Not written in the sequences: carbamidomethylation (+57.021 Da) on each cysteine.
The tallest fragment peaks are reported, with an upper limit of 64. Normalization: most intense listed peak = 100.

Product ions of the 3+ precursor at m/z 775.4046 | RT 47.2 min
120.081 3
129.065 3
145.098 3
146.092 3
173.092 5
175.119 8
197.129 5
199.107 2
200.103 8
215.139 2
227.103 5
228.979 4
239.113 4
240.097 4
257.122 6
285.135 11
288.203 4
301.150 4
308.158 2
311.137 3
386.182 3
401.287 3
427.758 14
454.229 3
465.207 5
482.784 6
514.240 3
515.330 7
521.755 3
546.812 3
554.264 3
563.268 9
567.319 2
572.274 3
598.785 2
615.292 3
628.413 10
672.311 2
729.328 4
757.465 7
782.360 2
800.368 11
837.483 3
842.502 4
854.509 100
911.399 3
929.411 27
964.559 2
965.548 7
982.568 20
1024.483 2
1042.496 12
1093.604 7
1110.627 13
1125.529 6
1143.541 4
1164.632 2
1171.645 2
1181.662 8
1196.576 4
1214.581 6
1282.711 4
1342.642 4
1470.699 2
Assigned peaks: 120.081 [imm. F]; 129.065 [int GA]; 145.098 [int TA-CO]; 173.092 [int TA]; 175.119 [y1]; 197.129 [int LT-H2O]; 199.107 [int PE-CO]; 200.103 [int AQ]; 215.139 [int LT]; 227.103 [int PE]; 239.113 [int HT]; 257.122 [int QQ]; 285.135 [b2]; 288.203 [y2]; 301.150 [int TAQ]; 386.182 [b3]; 401.287 [y3]; 427.758 [y7++]; 454.229 [int PEIN]; 465.207 [b9++]; 482.784 [y8-H2O++]; 514.240 [b4]; 515.330 [y4]; 521.755 [b10++]; 546.812 [y9-H2O++]; 563.268 [b11-H2O++]; 572.274 [b11++]; 598.785 [b12-H2O++]; 615.292 [b5]; 628.413 [y5]; 672.311 [b6]; 729.328 [b7]; 782.360 [b8-H2O]; 800.368 [b8]; 837.483 [y7-NH3]; 854.509 [y7]; 911.399 [b9-H2O]; 929.411 [b9]; 964.559 [y8-H2O]; 965.548 [y8-NH3]; 982.568 [y8]; 1024.483 [b10-H2O]; 1042.496 [b10]; 1093.604 [y9-NH3]; 1110.627 [y9]; 1125.529 [b11-H2O]; 1143.541 [b11]; 1164.632 [y10-NH3]; 1181.662 [y10]; 1196.576 [b12-H2O]; 1214.581 [b12]; 1282.711 [y11]; 1342.642 [b13]; 1470.699 [b14]
Proposed sequence: FHTQTGGAELTAQQPEINIIR (prob. 0.99)
Monoisotopic mass: 2323.1921 Da | Precursor mass error: -0.0 ppm | Share of listed intensity explained: 92% | Backbone bonds with an ion: 18 of 20 | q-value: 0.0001 | Precursor neutral mass: 2323.192 Da

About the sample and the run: The sample: organism: Metallosphaera javensis; material: whole cells; treatment: none (host monoculture). The enzyme used for digestion was trypsin. Instrument and fragmentation method: Orbitrap Exploris 480, HCD.